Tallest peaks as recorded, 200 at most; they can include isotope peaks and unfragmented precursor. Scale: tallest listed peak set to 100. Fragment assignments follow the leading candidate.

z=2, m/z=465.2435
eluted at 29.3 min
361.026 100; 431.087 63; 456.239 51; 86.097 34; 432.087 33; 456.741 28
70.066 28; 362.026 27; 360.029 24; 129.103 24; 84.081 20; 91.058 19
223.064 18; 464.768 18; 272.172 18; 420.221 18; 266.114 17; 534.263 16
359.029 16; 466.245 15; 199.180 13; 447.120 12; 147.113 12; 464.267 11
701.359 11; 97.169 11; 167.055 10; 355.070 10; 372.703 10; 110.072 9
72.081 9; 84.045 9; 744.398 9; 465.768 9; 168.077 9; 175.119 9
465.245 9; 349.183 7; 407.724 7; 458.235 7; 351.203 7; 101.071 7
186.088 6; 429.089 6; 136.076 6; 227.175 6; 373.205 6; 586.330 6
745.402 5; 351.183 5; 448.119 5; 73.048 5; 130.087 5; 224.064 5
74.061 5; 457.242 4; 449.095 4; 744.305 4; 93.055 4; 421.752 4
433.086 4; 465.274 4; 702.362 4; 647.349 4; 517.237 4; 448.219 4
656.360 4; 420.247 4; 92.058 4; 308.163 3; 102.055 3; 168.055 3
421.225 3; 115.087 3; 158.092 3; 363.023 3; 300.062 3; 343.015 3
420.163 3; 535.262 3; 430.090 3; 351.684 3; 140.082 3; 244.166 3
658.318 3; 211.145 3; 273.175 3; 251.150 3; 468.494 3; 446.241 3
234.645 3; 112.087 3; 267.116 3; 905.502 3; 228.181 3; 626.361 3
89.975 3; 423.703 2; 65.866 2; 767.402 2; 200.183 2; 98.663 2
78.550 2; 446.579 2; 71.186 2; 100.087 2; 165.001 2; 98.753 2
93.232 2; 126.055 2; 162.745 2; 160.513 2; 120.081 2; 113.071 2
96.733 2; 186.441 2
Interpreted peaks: 70.07: P immonium, 84.05: Q-NH3 immonium, 86.10: L/I immonium, 101.07: a1, 112.09: R-NH3 immonium, 158.09: a2, 168.08: b2-H2O, 175.12: y1, 186.09: b2, 266.11: b3-NH3, 267.12: b3-NH3 13C, 349.18: y3, 372.70: y7²⁺, 373.21: y7²⁺ 13C, 420.22: y4, 421.23: y4 13C, 456.24: prec-H2O²⁺, 456.74: prec-H2O²⁺ 13C, 457.24: prec-H2O²⁺ 13C2, 465.25: prec²⁺, 517.24: y5-NH3, 534.26: y5, 535.26: y5 13C, 647.35: y6, 744.40: y7, 745.40: y7 13C
Best candidate: QGPLNASSR (0.99)
Mods: none
Calculated mass: 928.4726 Da
Error: -0.2 ppm
Explained intensity: 29%
Cleavages seen: 6 of 8
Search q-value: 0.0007
Source protein: Moesin/ezrin/radixin homolog 1 (Cdep, A8JQT5)
Location: 404-412
Taxon: Drosophila melanogaster
Precursor neutral mass: 928.472 Da
Residues whose order the peaks leave open: Q1-G2

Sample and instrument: Sample origin: Drosophila melanogaster. Sample conditions: strain: S2R+; material: cells; genotype: control knockdown (lacZ dsRNA). Digestion: trypsin. Tandem mass spectra were obtained on Q Exactive Plus by means of HCD fragmentation.